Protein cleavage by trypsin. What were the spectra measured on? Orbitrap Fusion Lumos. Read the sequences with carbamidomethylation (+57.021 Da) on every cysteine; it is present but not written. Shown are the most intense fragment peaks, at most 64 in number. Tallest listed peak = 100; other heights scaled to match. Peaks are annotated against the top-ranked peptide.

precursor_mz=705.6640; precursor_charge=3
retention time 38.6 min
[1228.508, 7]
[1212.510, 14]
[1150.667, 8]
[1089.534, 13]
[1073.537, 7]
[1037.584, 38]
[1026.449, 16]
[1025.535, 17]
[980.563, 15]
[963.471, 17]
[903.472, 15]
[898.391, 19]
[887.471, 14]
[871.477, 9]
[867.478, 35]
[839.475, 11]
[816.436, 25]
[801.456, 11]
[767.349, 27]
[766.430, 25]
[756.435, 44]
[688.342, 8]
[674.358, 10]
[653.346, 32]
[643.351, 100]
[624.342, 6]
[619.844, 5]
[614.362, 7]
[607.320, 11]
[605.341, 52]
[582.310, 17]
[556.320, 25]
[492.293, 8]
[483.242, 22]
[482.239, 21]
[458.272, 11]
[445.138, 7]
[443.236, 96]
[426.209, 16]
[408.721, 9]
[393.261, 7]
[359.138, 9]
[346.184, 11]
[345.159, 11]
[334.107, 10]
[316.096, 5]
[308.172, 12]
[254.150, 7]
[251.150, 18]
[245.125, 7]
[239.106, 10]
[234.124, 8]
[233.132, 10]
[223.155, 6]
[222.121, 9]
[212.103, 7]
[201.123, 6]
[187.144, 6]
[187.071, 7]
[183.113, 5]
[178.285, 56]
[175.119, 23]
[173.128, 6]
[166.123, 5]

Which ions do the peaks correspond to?
| m/z | ion |
|---|---|
| 175.119 | y1 |
| 346.184 | y3 |
| 443.236 | y4 |
| 222.121 | y4^2 |
| 556.320 | y5 |
| 643.351 | y6 |
| 756.435 | y7 |
| 903.472 | y8 |
| 1089.534 | y10 |
| 251.150 | b2 |
| 308.172 | b3 |
| 492.293 | b5 |
| 607.320 | b6 |
| 767.349 | b7 |
| 898.391 | b8 |
| 1026.449 | b9 |
| 1212.510 | b11 |
| 426.209 | y4-17 |
| 839.475 | y8-64 |
| 1025.535 | y10-64 |
| 223.155 | a2 |
| 173.128 | internal IS-28 |
| 183.113 | internal IS-18 |
| 187.071 | internal AD |
| 201.123 | internal IS |
| 316.096 | internal GEM(ox)-18 |
| 334.107 | internal GEM(ox) |

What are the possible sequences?
IHGLADCMQGEM(ox)ISLPGNR (very strong)

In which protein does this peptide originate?
ATP synthase subunit alpha (atpA, P0ABB2), residues 41 to 59.

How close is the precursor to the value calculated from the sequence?
The calculated value is m/z 705.6642, and the resulting error is -0.3 ppm.